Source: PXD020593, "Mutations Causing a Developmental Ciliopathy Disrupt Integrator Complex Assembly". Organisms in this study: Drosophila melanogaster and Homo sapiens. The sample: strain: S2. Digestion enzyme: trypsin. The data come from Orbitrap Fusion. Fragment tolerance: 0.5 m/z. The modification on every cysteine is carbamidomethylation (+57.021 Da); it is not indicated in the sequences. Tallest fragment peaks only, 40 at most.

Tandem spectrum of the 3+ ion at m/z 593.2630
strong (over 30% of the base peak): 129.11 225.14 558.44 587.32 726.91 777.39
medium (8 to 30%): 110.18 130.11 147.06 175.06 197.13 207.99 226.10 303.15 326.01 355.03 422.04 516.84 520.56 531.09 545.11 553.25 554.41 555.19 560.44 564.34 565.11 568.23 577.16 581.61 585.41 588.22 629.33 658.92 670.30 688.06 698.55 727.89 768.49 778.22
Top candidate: SHTGERPFGCQVCDK (secure)
Chemical formula: C72H112N24O25S2; Backbone bonds with an ion: 7 of 14; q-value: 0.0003; From protein: LD35215p (Dmel\CG2129, Q9W3J4); Neutral mass: 1776.767 Da; Order taken from the database: E5-Q11, C13-D14
Matched peaks: 110.18 -> immonium H, 129.11 -> y1-H2O, 147.06 -> y1, 197.13 -> a2, 225.14 -> b2, 326.01 -> b3, 422.04 -> y3, 564.34 -> y14^3, 587.32 -> precursor-H2O^3, 629.33 -> b11^2, 698.55 -> y11^2, 726.91 -> y12^2, 777.39 -> y13^2